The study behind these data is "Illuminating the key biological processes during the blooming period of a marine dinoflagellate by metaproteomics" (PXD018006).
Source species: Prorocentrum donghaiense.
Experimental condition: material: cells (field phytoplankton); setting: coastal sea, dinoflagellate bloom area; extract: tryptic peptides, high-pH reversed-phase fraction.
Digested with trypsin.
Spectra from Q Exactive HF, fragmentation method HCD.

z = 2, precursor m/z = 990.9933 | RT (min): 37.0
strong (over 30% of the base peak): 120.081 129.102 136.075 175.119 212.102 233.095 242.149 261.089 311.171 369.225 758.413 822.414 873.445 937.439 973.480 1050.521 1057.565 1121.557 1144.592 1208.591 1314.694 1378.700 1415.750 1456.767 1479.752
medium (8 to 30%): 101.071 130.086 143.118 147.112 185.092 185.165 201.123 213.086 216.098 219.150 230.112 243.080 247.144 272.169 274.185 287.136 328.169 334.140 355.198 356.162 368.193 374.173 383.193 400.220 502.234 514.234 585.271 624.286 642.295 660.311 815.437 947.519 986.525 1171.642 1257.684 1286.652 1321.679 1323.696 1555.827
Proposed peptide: EMIQTGISAIDTM[+15.9949]NSVVR
Conf.: 99%
Molecular formula: C81H141N23O30S2
Theoretical neutral mass: 1979.9656 Da
Error: +3.2 ppm
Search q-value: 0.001
Measured neutral mass: 1979.972 Da
Annotation:
175.119	y1
274.185	y2
822.414	y7
937.439	y8
1050.521	y9
1121.557	y10
1208.591	y11
1321.679	y12
1378.700	y13
1479.752	y14
261.089	b2
374.173	b3
502.234	b4
660.311	b6
758.413	y7-CH4SO
873.445	y8-CH4SO
986.525	y9-CH4SO
1057.565	y10-CH4SO
1144.592	y11-CH4SO
1257.684	y12-CH4SO
1314.694	y13-CH4SO
1415.750	y14-CH4SO
243.080	b2-H2O
356.162	b3-H2O
585.271	b5-H2O
642.295	b6-H2O
233.095	a2
287.136	int QTG
400.220	int IQTG
101.071	imm(Q)